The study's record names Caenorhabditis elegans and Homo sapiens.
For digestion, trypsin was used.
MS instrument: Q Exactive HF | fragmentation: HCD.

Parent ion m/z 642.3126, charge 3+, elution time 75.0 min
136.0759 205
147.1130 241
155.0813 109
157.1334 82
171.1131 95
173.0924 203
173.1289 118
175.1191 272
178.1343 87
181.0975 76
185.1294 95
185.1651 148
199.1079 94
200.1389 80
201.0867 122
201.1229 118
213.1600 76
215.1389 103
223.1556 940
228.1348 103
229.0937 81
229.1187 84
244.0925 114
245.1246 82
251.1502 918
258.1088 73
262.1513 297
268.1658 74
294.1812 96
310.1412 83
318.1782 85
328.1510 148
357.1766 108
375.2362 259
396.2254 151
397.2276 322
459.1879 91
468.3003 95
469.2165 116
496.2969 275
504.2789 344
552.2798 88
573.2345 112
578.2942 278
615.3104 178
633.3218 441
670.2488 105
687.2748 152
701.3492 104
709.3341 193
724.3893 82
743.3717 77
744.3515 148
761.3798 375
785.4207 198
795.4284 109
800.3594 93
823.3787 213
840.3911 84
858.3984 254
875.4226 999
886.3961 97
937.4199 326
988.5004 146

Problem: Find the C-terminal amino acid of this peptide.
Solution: R, that is, arginine.

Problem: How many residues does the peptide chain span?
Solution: 16 residues long.

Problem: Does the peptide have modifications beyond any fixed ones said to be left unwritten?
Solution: No, none.

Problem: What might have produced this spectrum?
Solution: HIPTEMNNLNQEEISR
Reliability: near certain

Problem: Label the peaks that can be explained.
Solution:
m/z 175.1191: y1
m/z 262.1513: y2
m/z 375.2362: y3
m/z 504.2789: y4
m/z 633.3218: y5
m/z 761.3798: y6
m/z 875.4226: y7
m/z 988.5004: y8
m/z 251.1502: b2
m/z 578.2942: b5
m/z 709.3341: b6
m/z 823.3787: b7
m/z 937.4199: b8
m/z 469.2165: b8^2
m/z 245.1246: y2-NH3
m/z 615.3104: y5-H2O
m/z 743.3717: y6-H2O
m/z 744.3515: y6-NH3
m/z 858.3984: y7-NH3
m/z 223.1556: a2
m/z 171.1131: internal PT-CO
m/z 173.1289: internal IS-CO
m/z 181.0975: internal PT-H2O
m/z 199.1079: internal PT
m/z 200.1389: internal NL-CO
m/z 201.1229: internal IS
m/z 228.1348: internal NL
m/z 229.0937: internal NN
m/z 258.1088: internal QE
m/z 310.1412: internal PTE-H2O
m/z 328.1510: internal PTE
m/z 459.1879: internal PTEM
m/z 573.2345: internal PTEMN
m/z 687.2748: internal PTEMNN

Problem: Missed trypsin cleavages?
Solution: No.